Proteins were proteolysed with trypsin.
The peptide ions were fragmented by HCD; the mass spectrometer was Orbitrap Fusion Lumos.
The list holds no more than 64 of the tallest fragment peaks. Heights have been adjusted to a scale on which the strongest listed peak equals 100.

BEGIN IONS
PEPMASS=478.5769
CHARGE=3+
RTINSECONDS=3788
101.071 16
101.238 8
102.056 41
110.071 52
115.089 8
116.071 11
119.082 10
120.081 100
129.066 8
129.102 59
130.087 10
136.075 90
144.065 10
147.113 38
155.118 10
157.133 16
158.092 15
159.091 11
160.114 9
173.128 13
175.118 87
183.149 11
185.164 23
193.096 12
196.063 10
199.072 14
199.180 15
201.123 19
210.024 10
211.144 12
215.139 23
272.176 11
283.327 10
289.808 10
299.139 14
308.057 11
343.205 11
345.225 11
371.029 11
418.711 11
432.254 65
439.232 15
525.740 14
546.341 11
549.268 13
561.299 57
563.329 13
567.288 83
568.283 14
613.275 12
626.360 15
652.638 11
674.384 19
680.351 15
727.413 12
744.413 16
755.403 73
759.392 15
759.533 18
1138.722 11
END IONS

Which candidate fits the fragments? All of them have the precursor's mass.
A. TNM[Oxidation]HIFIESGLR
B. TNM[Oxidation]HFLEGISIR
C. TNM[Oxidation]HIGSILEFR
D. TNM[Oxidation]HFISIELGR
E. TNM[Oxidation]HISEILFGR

A: TNM[Oxidation]HIFIESGLR. Matching b and y ions: 6 for A, 2 for B, 2 for C, 3 for D and 2 for E.

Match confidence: almost certain, 99%
Peak assignments: 102.056 -> imm E; 110.071 -> imm H; 120.081 -> imm F; 158.092 -> y(1)-NH3; 175.118 -> y(1); 199.072 -> b(2)-NH3; 345.225 -> y(3); 432.254 -> y(4); 561.299 -> y(5); 613.275 -> b(5); 674.384 -> y(6)